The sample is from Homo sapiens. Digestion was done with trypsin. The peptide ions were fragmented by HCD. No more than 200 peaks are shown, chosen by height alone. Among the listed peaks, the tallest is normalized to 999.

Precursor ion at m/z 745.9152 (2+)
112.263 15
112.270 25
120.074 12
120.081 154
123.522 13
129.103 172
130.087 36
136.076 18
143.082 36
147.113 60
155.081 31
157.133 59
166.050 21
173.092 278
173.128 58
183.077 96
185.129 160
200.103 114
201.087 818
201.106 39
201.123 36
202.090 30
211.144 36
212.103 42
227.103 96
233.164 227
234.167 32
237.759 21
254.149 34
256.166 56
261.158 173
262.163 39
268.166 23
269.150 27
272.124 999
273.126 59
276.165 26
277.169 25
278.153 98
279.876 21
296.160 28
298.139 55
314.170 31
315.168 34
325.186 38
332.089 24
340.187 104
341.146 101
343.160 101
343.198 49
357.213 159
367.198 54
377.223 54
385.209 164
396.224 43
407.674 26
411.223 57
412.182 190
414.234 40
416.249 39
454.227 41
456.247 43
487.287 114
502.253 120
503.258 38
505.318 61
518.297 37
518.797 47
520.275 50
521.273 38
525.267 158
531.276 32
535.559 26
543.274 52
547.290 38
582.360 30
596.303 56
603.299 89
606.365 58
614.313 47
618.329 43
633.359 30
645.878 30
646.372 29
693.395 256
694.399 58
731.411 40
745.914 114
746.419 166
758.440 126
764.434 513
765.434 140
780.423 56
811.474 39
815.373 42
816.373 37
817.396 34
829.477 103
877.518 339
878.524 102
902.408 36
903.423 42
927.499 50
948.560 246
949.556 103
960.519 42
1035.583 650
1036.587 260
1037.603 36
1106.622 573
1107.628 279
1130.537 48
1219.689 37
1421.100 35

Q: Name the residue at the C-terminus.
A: K (lysine).

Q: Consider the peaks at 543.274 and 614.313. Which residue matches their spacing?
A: With a residue mass of 71.037, alanine (A) matches the gap of 71.039.

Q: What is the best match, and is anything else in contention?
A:
1. AEALASAIASTKVMK, 0.99

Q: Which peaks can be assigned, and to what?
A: 147.113 y1; 278.153 y2; 377.223 y3; 505.318 y4; 606.365 y5; 693.395 y6; 764.434 y7; 877.518 y8; 948.560 y9; 1035.583 y10; 518.297 y10++; 1106.622 y11; 645.878 y13++; 201.087 b2; 272.124 b3; 385.209 b4; 456.247 b5; 543.274 b6; 614.313 b7; 129.103 y1-H2O; 130.087 y1-NH3; 183.077 b2-H2O; 367.198 b4-H2O; 525.267 b6-H2O; 596.303 b7-H2O; 780.423 b9-H2O; 173.092 a2; 357.213 a4; 745.914 parent++; 157.133 int. AL-CO; 185.129 int. AL; 256.166 int. ALA; 296.160 int. EAL-H2O; 314.170 int. EAL; 343.198 int. ALAS; 416.249 int. STKV; 202.090 b2 iso1; 273.126 b3 iso1; 518.797 y10++ iso1; 694.399 y6 iso1; 746.419 parent++ iso1; 765.434 y7 iso1; 878.524 y8 iso1; 949.556 y9 iso1; 1036.587 y10 iso1; 1107.628 y11 iso1